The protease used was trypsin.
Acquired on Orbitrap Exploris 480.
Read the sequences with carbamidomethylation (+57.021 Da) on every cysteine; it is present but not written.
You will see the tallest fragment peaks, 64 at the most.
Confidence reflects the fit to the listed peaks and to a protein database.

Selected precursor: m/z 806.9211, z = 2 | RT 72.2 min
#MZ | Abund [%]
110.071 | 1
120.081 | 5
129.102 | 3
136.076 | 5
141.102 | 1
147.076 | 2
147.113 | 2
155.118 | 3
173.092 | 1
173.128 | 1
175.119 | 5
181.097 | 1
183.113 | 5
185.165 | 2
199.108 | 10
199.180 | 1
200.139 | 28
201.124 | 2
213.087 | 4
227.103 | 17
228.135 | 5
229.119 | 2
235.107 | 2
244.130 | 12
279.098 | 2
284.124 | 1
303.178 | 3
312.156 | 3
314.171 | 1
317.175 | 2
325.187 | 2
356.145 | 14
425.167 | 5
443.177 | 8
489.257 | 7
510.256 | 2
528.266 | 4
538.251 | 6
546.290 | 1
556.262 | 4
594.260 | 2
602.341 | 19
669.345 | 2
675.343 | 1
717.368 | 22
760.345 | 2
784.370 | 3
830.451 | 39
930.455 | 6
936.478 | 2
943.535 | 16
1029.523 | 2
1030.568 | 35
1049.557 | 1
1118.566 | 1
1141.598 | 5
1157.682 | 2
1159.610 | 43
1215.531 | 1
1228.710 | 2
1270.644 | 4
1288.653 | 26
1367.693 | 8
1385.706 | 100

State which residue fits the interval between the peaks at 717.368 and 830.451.
The match is leucine or isoleucine (L/I): gap 113.083, residue mass 113.084.

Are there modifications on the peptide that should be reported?
No, there is none to report.

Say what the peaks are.
- 173.13: internal SI-CO
- 175.12: y1
- 183.11: internal SI-H2O
- 199.11: internal PE-CO
- 200.14: a2
- 201.12: internal SI
- 227.10: internal PE
- 228.14: b2
- 229.12: internal ID
- 303.18: y2
- 325.19: b3
- 356.15: internal PEE
- 443.18: internal PEES
- 489.26: y3
- 556.26: internal PEESI
- 602.34: y4
- 669.35: internal PEESII
- 717.37: y5
- 830.45: y6
- 943.54: y7
- 1030.57: y8
- 1141.60: y9-H2O
- 1159.61: y9
- 1270.64: y10-H2O
- 1288.65: y10
- 1367.69: y11-H2O
- 1385.71: y11

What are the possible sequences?
NLPEESIIDLWQR
Confidence: near certain
Other contenders: none in contention

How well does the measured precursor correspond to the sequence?
The deviation from the calculated m/z of 806.9201 is +1.2 ppm.

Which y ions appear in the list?
y1, y2, y3, y4, y5, y6, y7, y8, y9, y10 and y11.

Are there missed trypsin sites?
No.